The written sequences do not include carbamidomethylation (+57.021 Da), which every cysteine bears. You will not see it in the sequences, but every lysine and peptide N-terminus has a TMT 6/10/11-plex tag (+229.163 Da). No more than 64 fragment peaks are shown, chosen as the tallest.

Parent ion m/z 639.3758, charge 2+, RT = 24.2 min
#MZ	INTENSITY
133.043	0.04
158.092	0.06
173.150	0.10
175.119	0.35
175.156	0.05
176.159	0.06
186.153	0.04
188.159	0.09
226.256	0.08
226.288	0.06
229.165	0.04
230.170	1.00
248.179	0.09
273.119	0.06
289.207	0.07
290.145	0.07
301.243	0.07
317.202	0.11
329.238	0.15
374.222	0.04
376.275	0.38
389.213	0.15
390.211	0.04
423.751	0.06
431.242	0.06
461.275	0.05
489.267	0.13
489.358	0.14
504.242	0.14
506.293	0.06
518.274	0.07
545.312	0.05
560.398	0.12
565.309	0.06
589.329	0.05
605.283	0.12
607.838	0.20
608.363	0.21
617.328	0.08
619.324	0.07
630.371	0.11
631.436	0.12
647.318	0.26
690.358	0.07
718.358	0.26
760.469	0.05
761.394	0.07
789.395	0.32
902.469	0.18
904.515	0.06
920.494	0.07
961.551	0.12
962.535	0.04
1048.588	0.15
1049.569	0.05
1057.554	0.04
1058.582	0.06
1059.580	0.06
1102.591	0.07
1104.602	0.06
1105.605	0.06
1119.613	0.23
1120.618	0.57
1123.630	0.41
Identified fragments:
230.17  cleaved tag
289.21  a1
317.20  b1
374.22  b2
376.28  y1
431.24  b3
489.36  y2
518.27  b4
560.40  y3
619.32  a5
630.37  p-18^2+
631.44  y4
647.32  b5
690.36  a6
718.36  b6
760.47  y5
761.39  a7
789.40  b7
902.47  b8
904.52  y7
961.55  y8
Proposed sequence: SGGSEAALK (confident, 99%)
Molecular formula: C49[13C]8H98N12[15N]2O18
Calculated monoisotopic mass: 1276.7393 Da
Mass error: -1.7 ppm
Share of listed intensity explained: 44%
Bonds covered: 8 of 8
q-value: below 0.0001
From protein: AT-rich interactive domain-containing protein 1B (ARID1B, Q8NFD5)
Protein positions: 101-109
Organism: Homo sapiens
Order taken from the database: none

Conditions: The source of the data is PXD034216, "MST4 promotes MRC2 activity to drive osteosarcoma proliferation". The sample material stems from Homo sapiens. The digestion used trypsin. Fragmentation by HCD; spectra measured on Orbitrap Fusion.